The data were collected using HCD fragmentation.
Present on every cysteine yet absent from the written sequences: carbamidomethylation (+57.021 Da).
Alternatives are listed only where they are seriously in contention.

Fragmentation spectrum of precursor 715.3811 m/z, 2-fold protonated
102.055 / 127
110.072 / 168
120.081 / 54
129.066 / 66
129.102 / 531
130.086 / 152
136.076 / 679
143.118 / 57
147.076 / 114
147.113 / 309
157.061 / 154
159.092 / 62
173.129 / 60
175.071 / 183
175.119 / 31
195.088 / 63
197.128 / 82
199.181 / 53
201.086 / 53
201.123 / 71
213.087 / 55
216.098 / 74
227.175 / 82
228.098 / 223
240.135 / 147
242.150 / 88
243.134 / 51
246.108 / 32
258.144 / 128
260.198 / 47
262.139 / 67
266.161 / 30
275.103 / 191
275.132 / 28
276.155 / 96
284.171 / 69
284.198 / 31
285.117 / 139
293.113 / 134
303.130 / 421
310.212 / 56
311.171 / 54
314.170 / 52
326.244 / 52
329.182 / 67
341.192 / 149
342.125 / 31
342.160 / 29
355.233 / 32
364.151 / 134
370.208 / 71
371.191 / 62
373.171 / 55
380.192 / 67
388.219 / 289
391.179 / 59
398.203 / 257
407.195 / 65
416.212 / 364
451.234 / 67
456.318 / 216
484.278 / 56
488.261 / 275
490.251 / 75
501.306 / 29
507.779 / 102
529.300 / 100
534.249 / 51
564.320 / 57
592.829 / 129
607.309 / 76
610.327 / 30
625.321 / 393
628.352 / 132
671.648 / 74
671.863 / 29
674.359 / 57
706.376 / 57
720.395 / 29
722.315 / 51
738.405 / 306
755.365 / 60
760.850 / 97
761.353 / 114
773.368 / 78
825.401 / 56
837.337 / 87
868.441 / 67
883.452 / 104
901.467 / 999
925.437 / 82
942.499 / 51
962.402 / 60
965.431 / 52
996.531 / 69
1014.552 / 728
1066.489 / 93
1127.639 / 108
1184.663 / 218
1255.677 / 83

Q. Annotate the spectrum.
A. 147.11 y1+ | 284.17 y2+ | 341.19 y3+ | 488.26 y4+ | 625.32 y5+ | 738.41 y6+ | 901.47 y7+ | 451.23 y7++ | 1014.55 y8+ | 507.78 y8++ | 1127.64 y9+ | 564.32 y9++ | 1184.66 y10+ | 592.83 y10++ | 628.35 y11++ | 671.86 y12++ | 175.07 b2+ | 246.11 b3+ | 303.13 b4+ | 416.21 b5+ | 529.30 b6+ | 942.50 b9+ | 129.10 y1-H2O+ | 130.09 y1-NH3+ | 266.16 y2-H2O+ | 157.06 b2-H2O+ | 228.10 b3-H2O+ | 285.12 b4-H2O+ | 398.20 b5-H2O+ | 147.08 a2+ | 388.22 a5+ | 501.31 a6+ | 706.38 p-H2O++ | 129.07 AG internal | 195.09 GH internal | 199.18 LI-CO internal | 216.10 SAG internal | 227.18 LI internal | 242.15 AGL internal | 284.20 GLI internal | 329.18 SAGL internal | 355.23 AGLI internal | 110.07 Imm-H | 120.08 Imm-F | 136.08 Imm-Y

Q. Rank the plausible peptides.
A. SSAGLIYLHFGHK
Probability: 99%